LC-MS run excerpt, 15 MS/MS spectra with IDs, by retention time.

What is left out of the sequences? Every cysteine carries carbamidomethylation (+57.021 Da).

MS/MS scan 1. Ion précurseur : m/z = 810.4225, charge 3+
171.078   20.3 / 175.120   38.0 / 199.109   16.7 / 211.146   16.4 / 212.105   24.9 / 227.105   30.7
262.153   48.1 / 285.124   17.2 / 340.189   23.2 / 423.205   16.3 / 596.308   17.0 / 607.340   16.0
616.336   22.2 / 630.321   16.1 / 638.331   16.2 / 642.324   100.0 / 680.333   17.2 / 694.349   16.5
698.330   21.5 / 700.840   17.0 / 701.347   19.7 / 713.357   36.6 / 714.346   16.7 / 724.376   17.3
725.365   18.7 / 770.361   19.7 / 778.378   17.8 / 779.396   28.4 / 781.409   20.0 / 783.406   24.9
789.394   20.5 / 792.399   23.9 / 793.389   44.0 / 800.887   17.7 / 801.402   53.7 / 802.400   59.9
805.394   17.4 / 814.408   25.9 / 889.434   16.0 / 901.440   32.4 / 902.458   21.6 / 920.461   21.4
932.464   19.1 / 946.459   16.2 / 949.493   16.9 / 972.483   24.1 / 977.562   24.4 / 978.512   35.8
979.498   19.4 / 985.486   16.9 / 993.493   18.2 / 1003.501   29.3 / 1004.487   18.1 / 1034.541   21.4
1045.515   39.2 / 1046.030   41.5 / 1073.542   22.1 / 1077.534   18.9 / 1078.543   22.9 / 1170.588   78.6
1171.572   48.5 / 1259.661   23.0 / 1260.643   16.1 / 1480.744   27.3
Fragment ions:
y1: 175.12
b2: 211.15
y2: 262.15
b3: 340.19
y6: 642.32
y7: 713.36
y8: 814.41
y9: 901.44
y19++: 932.46
b9: 949.49
y10: 972.48
y21++: 1045.52
y11: 1073.54
y12: 1170.59
b12: 1259.66
y15: 1480.74
Best match: IPEPESPAKPNVPTASTAPPADSR
Reliability: confident
Calculated monoisotopic mass: 2428.2234 Da; Protein's organism: Homo sapiens; Neutral mass: 2428.246 Da; Order not shown by the fragments: I1-P2, P4-E5, S6-K9, P10-V12, P19-D22

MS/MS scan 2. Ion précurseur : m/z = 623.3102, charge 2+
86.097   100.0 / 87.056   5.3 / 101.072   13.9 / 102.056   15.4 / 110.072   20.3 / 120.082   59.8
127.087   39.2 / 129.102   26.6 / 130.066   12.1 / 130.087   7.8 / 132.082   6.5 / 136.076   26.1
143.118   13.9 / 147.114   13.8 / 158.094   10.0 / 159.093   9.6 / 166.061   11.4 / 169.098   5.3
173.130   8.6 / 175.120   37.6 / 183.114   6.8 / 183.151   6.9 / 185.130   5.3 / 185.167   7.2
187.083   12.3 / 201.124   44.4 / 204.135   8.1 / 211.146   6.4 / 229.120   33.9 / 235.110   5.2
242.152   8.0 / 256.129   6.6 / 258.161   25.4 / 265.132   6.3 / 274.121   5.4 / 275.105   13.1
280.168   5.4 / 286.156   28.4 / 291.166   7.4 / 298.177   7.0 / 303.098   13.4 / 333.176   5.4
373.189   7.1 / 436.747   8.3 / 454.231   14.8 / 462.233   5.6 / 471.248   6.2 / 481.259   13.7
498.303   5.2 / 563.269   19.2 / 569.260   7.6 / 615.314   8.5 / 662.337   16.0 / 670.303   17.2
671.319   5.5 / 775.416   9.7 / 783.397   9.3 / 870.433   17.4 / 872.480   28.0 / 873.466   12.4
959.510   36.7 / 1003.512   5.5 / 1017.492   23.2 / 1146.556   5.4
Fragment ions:
imm L/I: 86.10
imm E: 102.06
imm F: 120.08
y1-H2O: 129.10
y1-NH3: 130.09
imm Y: 136.08
y1: 147.11
a2: 201.12
b2: 229.12
y3: 291.17
y4: 454.23
y5: 569.26
y6: 670.30
y7: 783.40
y8: 870.43
y9: 1017.49
y10: 1146.56
Best match: VEFSLTDYGSK
Reliability: confident
Calculated monoisotopic mass: 1244.5925 Da; Protein's organism: Homo sapiens; Neutral mass: 1244.606 Da; Order not shown by the fragments: G9-S10
Apparently also in the isolation window: VWSPLVTEEGK (2+, m/z 622.84): y2 204.14, b2 286.16, y3 333.18, b3 373.19, y5 563.27, y6 662.34, y8 872.48, y9 959.51

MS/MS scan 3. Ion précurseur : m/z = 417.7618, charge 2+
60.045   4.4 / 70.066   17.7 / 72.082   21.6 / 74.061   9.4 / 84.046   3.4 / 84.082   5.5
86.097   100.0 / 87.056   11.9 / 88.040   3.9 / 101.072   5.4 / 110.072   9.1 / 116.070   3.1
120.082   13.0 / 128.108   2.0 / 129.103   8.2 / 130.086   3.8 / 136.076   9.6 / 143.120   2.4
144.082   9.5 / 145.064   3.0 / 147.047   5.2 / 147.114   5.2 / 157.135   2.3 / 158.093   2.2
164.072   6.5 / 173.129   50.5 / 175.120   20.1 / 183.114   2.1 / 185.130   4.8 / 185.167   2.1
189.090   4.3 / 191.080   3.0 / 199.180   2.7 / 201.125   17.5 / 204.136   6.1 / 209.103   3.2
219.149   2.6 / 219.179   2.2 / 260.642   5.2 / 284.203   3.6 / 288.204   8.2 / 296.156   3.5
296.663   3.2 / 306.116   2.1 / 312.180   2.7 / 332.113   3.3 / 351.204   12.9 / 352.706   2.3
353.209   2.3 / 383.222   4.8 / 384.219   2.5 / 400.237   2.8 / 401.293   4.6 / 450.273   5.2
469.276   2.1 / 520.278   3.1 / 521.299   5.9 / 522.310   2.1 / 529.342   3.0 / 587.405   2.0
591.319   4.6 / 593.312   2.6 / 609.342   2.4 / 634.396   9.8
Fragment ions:
imm V: 72.08
a1: 74.06
imm K-NH3: 84.08
imm L/I: 86.10
imm F: 120.08
y1-H2O: 129.10
y1-NH3: 130.09
y1: 147.11
LA-CO internal: 157.14
a2: 173.13
b2-H2O: 183.11
LA internal: 185.13
b2: 201.13
y2: 204.14
y3: 351.20
y4: 450.27
y6: 634.40
Best match: TVLAVFGK
Reliability: confident
Calculated monoisotopic mass: 833.5011 Da; Protein's organism: Homo sapiens; Neutral mass: 833.509 Da; Order not shown by the fragments: T1-V2, L3-A4

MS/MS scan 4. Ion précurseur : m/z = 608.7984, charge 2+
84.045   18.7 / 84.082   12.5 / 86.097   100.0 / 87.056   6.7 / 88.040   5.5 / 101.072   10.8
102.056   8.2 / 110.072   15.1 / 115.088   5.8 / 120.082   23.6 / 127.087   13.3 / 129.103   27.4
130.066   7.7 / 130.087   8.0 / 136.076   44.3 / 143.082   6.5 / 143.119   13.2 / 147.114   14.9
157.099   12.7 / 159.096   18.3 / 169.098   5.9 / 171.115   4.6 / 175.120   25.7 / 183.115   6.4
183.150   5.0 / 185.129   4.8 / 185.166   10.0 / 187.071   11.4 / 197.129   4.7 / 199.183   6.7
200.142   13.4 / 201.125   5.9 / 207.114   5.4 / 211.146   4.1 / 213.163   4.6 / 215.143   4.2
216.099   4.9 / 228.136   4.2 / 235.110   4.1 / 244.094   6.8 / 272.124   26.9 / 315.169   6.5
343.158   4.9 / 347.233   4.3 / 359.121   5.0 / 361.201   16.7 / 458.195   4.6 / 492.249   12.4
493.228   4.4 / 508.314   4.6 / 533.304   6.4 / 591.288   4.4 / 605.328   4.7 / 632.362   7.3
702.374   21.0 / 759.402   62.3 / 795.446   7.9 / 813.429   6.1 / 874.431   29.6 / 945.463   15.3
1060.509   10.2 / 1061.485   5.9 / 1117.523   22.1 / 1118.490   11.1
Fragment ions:
imm L/I: 86.10
imm D: 88.04
a2: 129.10
b2: 157.10
y1: 175.12
PL-CO internal: 183.15
DA internal: 187.07
PL internal: 211.15
GDA internal: 244.09
b3: 272.12
a4: 315.17
b4: 343.16
GDAD internal: 359.12
y2: 361.20
b5: 458.20
y3: 492.25
y4: 605.33
y5: 702.37
y6: 759.40
y7: 874.43
y8: 945.46
y9: 1060.51
y10: 1117.52
Best match: VGDADGPLMWR
Reliability: confident
Calculated monoisotopic mass: 1215.5706 Da; Protein's organism: Homo sapiens; Neutral mass: 1215.582 Da; Order not shown by the fragments: none

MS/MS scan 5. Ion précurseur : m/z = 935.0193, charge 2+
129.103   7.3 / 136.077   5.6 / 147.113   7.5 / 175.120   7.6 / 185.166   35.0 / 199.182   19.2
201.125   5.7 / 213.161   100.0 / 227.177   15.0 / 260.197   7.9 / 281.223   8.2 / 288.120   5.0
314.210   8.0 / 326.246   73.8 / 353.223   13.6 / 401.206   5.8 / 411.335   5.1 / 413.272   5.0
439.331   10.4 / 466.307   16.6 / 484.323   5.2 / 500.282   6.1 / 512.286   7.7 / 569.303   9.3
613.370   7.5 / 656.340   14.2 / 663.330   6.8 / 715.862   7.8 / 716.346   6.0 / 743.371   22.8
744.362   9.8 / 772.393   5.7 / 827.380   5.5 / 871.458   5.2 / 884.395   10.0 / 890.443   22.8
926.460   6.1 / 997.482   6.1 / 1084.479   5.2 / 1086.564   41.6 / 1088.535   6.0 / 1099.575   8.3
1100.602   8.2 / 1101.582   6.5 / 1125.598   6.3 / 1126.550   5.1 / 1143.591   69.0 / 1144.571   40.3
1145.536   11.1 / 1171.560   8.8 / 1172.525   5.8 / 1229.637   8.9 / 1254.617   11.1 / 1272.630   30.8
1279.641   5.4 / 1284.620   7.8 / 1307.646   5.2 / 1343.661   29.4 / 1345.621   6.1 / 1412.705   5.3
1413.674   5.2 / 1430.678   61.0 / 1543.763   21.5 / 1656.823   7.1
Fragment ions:
y1-H2O: 129.10
y1: 147.11
a2: 185.17
II-CO internal: 199.18
IS internal: 201.13
b2: 213.16
II internal: 227.18
y2: 260.20
SAE internal: 288.12
IIS internal: 314.21
b3: 326.25
ISAE internal: 401.21
a4: 411.34
b4: 439.33
y4: 512.29
y5: 569.30
y6: 656.34
y13-H2O++: 663.33
y14++: 715.86
y7: 743.37
y15++: 772.39
y8: 890.44
y10: 1086.56
y11-NH3: 1126.55
y11: 1143.59
y12-H2O: 1254.62
y12: 1272.63
y13: 1343.66
y14-H2O: 1412.71
y14-NH3: 1413.67
Best match: VIIISAEGPVFSSGHDLK
Reliability: confident
Calculated monoisotopic mass: 1868.0044 Da; Protein's organism: Homo sapiens; Neutral mass: 1868.024 Da; Order not shown by the fragments: V1-I2, P9-V10, H15-D16

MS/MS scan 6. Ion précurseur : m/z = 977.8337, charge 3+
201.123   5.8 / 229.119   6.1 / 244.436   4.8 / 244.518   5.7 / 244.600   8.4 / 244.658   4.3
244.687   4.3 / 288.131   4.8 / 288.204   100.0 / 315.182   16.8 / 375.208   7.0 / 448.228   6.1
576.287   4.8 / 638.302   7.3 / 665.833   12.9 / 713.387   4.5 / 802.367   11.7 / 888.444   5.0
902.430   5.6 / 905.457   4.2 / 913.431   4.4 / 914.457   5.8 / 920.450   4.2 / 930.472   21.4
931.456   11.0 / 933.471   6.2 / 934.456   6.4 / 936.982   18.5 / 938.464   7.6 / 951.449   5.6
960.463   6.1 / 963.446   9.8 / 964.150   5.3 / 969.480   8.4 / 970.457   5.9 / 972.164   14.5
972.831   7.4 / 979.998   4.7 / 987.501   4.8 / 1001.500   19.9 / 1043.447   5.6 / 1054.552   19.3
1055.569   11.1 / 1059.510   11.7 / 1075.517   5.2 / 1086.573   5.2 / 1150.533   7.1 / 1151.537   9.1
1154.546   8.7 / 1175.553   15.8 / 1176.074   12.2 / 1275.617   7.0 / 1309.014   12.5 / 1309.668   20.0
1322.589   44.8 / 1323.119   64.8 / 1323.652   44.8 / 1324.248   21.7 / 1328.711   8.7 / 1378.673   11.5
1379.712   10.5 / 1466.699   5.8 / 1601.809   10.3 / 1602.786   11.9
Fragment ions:
y2: 288.20
b3: 315.18
y12++: 665.83
y15++: 802.37
y9-NH3: 913.43
y9: 930.47
b17++: 936.98
prec-NH3+++: 972.16
b18++: 1001.50
y10: 1059.51
y21++: 1175.55
b12: 1328.71
y25-NH3++: 1378.67
b15: 1601.81
Best match: GTRPGIPFLFLEASDRDEPGTANSDLR
Reliability: probable
Calculated monoisotopic mass: 2930.4522 Da; Protein's organism: Homo sapiens; Neutral mass: 2930.479 Da; Order not shown by the fragments: G1-R3, P4-I6, P7-E12, A13-D15, R16-D17, P19-D25, L26-R27

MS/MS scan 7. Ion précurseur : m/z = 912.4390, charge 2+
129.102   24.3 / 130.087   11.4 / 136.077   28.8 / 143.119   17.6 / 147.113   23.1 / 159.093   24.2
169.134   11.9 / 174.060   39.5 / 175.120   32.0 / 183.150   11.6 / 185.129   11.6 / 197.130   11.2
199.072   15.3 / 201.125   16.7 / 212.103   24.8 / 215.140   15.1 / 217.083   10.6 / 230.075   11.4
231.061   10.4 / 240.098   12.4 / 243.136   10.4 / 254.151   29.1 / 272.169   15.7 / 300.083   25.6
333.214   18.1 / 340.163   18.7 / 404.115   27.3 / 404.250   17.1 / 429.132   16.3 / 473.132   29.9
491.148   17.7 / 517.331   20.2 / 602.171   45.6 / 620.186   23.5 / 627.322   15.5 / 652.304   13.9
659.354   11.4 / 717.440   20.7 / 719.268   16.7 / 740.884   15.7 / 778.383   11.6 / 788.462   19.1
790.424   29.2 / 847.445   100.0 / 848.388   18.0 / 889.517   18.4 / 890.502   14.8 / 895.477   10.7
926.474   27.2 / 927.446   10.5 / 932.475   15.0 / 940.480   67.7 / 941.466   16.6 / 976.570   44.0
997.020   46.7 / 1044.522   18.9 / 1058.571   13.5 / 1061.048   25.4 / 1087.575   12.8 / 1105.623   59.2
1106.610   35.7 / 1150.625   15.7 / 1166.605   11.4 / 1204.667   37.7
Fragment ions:
y1-H2O: 129.10
y1-NH3: 130.09
y1: 147.11
b1: 174.06
y3: 333.21
b3: 404.12
y4: 404.25
b4-H2O: 473.13
b4: 491.15
y5: 517.33
b5-H2O: 602.17
b5: 620.19
y7: 717.44
b6: 719.27
y10: 976.57
y11: 1105.62
y12: 1204.67
Best match: (+42.01)-MDDSEVESTASILASVK
Reliability: confident
Calculated monoisotopic mass: 1822.8506 Da; Protein's organism: Homo sapiens; Neutral mass: 1822.863 Da; Order not shown by the fragments: S8-A10, S11-I12, S15-V16

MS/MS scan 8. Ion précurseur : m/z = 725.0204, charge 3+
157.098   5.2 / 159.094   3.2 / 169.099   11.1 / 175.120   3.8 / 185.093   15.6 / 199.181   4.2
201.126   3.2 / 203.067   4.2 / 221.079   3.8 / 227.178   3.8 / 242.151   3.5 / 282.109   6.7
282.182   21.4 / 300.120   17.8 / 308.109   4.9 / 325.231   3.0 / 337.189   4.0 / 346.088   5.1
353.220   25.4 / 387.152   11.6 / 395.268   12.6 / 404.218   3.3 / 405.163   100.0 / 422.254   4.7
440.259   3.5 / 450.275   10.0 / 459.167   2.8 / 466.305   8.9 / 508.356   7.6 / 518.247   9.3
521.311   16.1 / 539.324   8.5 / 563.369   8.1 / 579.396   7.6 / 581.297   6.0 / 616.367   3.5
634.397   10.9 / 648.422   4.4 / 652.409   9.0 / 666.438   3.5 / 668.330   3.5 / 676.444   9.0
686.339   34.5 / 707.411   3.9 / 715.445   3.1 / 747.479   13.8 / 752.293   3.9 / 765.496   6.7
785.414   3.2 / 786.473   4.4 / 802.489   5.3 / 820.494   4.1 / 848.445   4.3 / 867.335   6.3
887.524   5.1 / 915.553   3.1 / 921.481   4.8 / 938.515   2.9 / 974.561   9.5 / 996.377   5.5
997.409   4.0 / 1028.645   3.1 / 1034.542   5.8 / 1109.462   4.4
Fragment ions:
y1: 175.12
b2: 242.15
y7: 867.34
y8: 996.38
y9: 1109.46
Best match: LQLSFISFQLEDSQDCSR
Reliability: probable
Calculated monoisotopic mass: 2172.0157 Da; Protein's organism: Homo sapiens; Neutral mass: 2172.039 Da; Order not shown by the fragments: L1-Q2, L3-Q9, D12-S17
Apparently also in the isolation window: LLPALASVPALPSDS (2+, m/z 725.92): y2 221.08, b2 227.18, y3 308.11, b4 395.27, y4 405.16, b5 508.36, y5 518.25, y7 686.34, b8 765.50, y8 785.41

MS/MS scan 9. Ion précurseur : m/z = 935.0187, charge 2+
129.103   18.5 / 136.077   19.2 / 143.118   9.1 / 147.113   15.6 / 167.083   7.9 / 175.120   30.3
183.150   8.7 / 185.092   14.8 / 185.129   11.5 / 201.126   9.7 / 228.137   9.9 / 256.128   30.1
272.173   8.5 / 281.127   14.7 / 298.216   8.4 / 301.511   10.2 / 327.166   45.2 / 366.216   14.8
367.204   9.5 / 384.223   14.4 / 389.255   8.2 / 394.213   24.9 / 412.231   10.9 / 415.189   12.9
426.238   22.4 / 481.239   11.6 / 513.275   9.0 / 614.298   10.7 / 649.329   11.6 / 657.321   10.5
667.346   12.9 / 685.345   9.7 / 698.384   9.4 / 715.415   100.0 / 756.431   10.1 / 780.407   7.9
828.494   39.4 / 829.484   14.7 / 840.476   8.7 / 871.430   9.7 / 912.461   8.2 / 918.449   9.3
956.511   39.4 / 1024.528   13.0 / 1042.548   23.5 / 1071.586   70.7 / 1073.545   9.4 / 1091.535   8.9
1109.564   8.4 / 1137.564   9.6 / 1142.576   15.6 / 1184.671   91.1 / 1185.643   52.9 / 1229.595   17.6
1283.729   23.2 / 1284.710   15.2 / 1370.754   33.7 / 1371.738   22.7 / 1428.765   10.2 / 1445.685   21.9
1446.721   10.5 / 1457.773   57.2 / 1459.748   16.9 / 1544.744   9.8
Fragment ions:
PS-H2O internal: 167.08
y1: 175.12
PS internal: 185.09
SL internal: 201.13
LN internal: 228.14
PSA internal: 256.13
b4-H2O: 281.13
PSAA internal: 327.17
y3: 389.26
b5-H2O: 394.21
b6-H2O: 481.24
b8-H2O: 667.35
b8: 685.35
y7-NH3: 698.38
y7: 715.42
y8: 828.49
b10: 912.46
y10: 1071.59
b12-NH3: 1137.56
y11: 1184.67
y12: 1283.73
y13: 1370.75
y14: 1457.77
Best match: GGPSLSSVLNELPSAATLR
Reliability: confident
Calculated monoisotopic mass: 1868.0003 Da; Protein's organism: Homo sapiens; Neutral mass: 1868.023 Da; Order not shown by the fragments: G1-L5, P13-A16, T17-L18

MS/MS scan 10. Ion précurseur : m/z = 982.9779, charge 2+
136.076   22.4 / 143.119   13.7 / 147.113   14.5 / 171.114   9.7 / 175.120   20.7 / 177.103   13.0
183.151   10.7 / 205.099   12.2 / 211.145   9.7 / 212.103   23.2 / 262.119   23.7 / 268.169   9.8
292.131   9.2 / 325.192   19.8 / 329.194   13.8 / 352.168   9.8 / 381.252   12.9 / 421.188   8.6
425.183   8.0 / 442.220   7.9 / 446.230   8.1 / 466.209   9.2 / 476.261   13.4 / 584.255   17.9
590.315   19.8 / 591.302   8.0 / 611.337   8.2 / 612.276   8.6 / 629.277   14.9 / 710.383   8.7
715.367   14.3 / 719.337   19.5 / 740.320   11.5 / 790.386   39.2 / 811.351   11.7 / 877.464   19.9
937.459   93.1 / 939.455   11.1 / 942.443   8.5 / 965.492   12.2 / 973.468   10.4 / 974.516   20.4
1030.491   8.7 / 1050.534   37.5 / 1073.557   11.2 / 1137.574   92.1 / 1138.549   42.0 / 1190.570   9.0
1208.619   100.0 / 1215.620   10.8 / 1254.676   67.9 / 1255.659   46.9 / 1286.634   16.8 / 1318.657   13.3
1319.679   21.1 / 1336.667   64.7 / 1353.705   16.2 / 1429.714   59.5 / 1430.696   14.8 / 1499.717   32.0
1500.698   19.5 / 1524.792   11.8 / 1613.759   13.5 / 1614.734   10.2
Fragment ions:
imm Y: 136.08
y1: 175.12
a2: 177.10
b2: 205.10
FN internal: 262.12
YQ internal: 292.13
y3: 329.19
b3: 352.17
FNY internal: 425.18
b4: 466.21
y4: 476.26
y5: 590.32
b5: 629.28
y6: 719.34
y7: 790.39
b7-NH3: 811.35
y8: 937.46
y9: 1050.53
y10: 1137.57
y11: 1208.62
y12-H2O: 1318.66
y12: 1336.67
y13: 1499.72
y14: 1613.76
Best match: GFFNYQASIFAENFGPR
Reliability: confident
Calculated monoisotopic mass: 1963.9217 Da; Protein's organism: Homo sapiens; Neutral mass: 1963.941 Da; Order not shown by the fragments: G1-F2, G15-P16

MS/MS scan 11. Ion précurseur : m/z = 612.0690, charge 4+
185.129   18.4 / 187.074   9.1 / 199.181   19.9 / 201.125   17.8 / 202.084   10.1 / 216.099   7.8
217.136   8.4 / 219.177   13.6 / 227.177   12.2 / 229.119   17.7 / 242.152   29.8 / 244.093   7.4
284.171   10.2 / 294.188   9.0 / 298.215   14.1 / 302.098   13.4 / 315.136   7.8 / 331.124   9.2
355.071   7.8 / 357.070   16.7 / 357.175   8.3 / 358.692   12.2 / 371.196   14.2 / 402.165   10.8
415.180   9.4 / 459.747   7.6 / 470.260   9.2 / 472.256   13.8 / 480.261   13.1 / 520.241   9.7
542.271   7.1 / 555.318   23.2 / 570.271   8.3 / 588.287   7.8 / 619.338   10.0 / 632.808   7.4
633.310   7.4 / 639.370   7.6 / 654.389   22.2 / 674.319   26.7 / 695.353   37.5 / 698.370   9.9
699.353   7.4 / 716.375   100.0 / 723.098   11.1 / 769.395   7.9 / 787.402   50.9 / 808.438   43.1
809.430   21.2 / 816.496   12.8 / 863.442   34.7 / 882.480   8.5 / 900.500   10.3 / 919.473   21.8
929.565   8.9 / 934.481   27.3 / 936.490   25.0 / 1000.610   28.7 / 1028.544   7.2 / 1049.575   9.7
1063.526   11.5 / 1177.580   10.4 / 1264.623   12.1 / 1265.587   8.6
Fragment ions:
b2: 185.13
y2: 284.17
b3: 298.22
DAD internal: 302.10
SNE internal: 331.12
y6++: 358.69
LQE internal: 371.20
SNEA internal: 402.17
y4: 472.26
b5: 555.32
PFSTH internal: 570.27
y11++: 632.81
y11++ isotope: 633.31
b6: 654.39
y6-H2O: 698.37
y6-NH3: 699.35
y6: 716.38
y7: 863.44
b8: 882.48
y8: 934.48
b9-NH3: 936.49
y9: 1063.53
y10: 1177.58
y11: 1264.62
Best match: AILQEVLDADLSNEAFPFSTHK
Reliability: confident
Calculated monoisotopic mass: 2444.2224 Da; Protein's organism: Homo sapiens; Neutral mass: 2444.247 Da; Order not shown by the fragments: A1-I2, Q4-E5, L7-D8, A9-L11, P17-F18, S19-T20, H21-K22

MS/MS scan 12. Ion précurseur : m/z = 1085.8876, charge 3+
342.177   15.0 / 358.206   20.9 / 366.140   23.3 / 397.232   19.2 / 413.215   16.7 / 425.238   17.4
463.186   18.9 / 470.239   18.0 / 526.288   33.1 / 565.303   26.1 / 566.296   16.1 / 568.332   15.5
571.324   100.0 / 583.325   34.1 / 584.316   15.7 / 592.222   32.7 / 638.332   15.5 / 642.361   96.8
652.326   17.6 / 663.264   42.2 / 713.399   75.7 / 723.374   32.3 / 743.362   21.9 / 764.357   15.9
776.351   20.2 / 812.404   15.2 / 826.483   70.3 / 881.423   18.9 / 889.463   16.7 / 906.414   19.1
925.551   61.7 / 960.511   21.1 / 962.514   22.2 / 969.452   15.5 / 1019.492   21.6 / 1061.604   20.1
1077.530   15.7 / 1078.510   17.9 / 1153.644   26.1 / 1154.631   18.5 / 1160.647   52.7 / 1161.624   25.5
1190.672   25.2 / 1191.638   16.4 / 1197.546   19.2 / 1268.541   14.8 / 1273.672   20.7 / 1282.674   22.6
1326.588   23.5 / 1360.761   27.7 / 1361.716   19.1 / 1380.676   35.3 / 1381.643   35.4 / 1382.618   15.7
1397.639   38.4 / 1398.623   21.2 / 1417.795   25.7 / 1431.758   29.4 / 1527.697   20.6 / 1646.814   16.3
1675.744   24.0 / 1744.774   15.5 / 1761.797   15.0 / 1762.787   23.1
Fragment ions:
b4: 342.18
b5: 413.22
b6: 470.24
b7-NH3: 566.30
y11-H2O++: 568.33
y5: 571.32
b7: 583.33
y6: 642.36
y7: 713.40
b8: 743.36
y8: 826.48
b9: 906.41
y9: 925.55
b10: 1019.49
Best match: AAQAAGICYITSTFASCSLEDIVIAAPEGLR
Reliability: probable
Calculated monoisotopic mass: 3254.5952 Da; Protein's organism: Homo sapiens; Neutral mass: 3254.641 Da; Order not shown by the fragments: A1-A4, T11-I22, P27-R31

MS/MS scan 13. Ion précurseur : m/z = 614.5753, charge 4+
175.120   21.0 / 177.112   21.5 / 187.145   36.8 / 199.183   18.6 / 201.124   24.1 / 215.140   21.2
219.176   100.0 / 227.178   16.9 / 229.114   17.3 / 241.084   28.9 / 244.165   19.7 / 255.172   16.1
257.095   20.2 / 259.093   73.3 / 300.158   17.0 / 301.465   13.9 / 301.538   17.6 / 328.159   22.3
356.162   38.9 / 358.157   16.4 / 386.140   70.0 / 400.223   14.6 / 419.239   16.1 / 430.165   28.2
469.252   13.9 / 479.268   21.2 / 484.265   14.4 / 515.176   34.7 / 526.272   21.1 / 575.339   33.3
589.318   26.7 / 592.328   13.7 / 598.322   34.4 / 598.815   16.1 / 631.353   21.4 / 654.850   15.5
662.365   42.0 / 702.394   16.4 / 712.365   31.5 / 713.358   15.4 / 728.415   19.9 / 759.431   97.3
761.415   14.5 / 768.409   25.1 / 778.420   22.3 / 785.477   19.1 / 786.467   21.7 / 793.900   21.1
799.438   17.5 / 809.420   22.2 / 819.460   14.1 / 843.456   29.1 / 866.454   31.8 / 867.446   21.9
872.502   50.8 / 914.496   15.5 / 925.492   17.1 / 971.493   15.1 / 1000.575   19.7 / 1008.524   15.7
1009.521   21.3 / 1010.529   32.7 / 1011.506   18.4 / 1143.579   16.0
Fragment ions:
y1: 175.12
a2: 187.15
b2: 215.14
y3: 419.24
y5: 575.34
y6: 662.37
y7: 809.42
y8: 866.45
y9-H2O: 1011.51
y10: 1143.58
Best match: TIDIGVVTAEEALNYGFSGVMLR
Reliability: probable
Calculated monoisotopic mass: 2454.2465 Da; Protein's organism: Homo sapiens; Neutral mass: 2454.272 Da; Order not shown by the fragments: T1-I2, D3-L13, N14-Y15, G19-V20, M21-L22

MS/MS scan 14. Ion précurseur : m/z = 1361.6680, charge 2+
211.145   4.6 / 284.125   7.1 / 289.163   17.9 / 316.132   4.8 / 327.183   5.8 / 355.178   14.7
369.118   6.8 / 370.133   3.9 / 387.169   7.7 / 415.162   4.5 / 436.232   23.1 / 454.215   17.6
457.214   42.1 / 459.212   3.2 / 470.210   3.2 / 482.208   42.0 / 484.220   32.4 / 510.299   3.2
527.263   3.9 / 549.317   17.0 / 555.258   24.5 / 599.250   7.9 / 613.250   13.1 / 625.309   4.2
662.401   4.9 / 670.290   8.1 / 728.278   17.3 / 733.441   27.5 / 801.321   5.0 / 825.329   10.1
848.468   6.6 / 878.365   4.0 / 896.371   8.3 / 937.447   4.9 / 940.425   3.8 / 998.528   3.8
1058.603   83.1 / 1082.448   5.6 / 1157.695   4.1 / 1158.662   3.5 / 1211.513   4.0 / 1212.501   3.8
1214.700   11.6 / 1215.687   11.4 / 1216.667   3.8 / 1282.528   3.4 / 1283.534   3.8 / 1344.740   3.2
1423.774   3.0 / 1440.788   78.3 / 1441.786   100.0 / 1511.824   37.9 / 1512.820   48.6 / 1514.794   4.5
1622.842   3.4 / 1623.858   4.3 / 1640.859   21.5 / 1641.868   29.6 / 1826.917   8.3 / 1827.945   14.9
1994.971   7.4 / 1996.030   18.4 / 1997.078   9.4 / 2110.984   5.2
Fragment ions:
PI internal: 211.15
DPA internal: 284.13
y3: 289.16
WE internal: 316.13
PAW internal: 355.18
AWE internal: 387.17
y4: 436.23
a4: 454.22
PIMD internal: 457.21
b4: 482.21
PAWE internal: 484.22
y5: 549.32
PAWEA internal: 555.26
b5: 613.25
PIMDPA internal: 625.31
y6: 662.40
b6: 728.28
y7: 733.44
b7: 825.33
y8: 848.47
b8-H2O: 878.37
b8: 896.37
y10: 1058.60
b9: 1082.45
y12: 1214.70
b11: 1282.53
b11 isotope: 1283.53
y14-NH3: 1423.77
y14: 1440.79
y14 isotope: 1441.79
y15: 1511.82
y15 isotope: 1512.82
y16-NH3: 1623.86
y16: 1640.86
y16 isotope: 1641.87
Best match: (-17.03)-QCPIMDPAWEAPEGVPIDAIIFGGR
Reliability: confident
Calculated monoisotopic mass: 2721.2931 Da; Protein's organism: Homo sapiens; Neutral mass: 2721.321 Da; Order not shown by the fragments: Q1-I4, P12-E13, G14-V15, P16-I17, G23-R25

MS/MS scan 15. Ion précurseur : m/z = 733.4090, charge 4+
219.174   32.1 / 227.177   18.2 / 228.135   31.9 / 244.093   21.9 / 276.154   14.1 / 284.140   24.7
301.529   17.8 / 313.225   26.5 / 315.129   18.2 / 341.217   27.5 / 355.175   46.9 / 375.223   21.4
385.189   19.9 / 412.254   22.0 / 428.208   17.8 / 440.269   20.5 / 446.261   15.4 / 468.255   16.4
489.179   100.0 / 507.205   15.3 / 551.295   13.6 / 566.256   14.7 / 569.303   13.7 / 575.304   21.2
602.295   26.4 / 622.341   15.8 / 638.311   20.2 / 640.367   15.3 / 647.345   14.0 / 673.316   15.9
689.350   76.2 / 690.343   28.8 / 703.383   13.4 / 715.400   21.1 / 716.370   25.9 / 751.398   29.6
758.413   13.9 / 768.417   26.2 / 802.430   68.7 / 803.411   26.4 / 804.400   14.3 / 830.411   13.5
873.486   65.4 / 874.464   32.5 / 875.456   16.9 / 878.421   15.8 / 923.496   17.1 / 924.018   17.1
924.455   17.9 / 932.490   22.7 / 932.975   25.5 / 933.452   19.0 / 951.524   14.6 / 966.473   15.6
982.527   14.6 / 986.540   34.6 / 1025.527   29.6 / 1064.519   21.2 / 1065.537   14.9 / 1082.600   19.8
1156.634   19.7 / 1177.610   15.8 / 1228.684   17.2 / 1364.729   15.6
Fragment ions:
b3: 228.14
y2: 276.15
a4: 313.23
ANE internal: 315.13
b4: 341.22
y3: 375.22
ILAN internal: 412.25
y4: 446.26
y5: 575.30
y6: 689.35
b8-NH3: 751.40
b8: 768.42
y7: 802.43
b19++: 923.50
y18++: 932.49
b10-NH3: 951.52
y9: 986.54
y20++: 1025.53
y13: 1364.73
Best match: IGGILANELSVDEAALHAAVIAINEAVEK
Reliability: confident
Calculated monoisotopic mass: 2929.5761 Da; Protein's organism: Homo sapiens; Neutral mass: 2929.607 Da; Order not shown by the fragments: I1-G3, L5-E8, S10-V11, D12-L16, H17-A19, I21-A22, E28-K29

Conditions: Sampled organism(s): Homo sapiens. The proteins had been digested by trypsin. Fragmentation by HCD; spectra measured on Q Exactive HF.